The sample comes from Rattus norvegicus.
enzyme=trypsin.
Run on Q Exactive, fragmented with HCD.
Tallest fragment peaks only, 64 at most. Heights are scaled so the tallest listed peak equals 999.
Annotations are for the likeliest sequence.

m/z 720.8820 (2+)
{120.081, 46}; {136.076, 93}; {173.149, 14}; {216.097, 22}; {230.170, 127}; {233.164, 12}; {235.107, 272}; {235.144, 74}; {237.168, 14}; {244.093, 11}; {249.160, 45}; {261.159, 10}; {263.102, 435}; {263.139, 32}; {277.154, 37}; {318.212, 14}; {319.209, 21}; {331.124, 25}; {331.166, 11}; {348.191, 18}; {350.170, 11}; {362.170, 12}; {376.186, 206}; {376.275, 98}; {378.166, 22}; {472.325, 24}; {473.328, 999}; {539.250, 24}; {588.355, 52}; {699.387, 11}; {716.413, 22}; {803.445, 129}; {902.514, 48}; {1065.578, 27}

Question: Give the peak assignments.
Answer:
y1 +K(+229.16) 376.275
y2 +P 473.328
y3 +D 588.355
y4 +Q 716.413
y5 +S 803.445
y6 +V 902.514
y7 +Y 1065.578
b2 +DF 263.102
b3 +I 376.186
b4 +Y 539.250
y4-NH3 699.387
a2 235.107
a3 348.191
internal SQ 216.097
internal FI-CO 233.164
internal YV-CO 235.144
internal QD 244.093
internal IY-CO 249.160
internal FI 261.159
internal YV 263.139
internal IY 277.154
internal SQD 331.124
internal YVS 350.170
Imm-F 120.081
Imm-Y 136.076
whole tag 230.170

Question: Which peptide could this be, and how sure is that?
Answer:
- DFIYVSQDPK(+229.16): 99%

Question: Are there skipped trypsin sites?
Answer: None were missed.

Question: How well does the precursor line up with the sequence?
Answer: Error -0.3 ppm vs. calculated m/z 720.8822.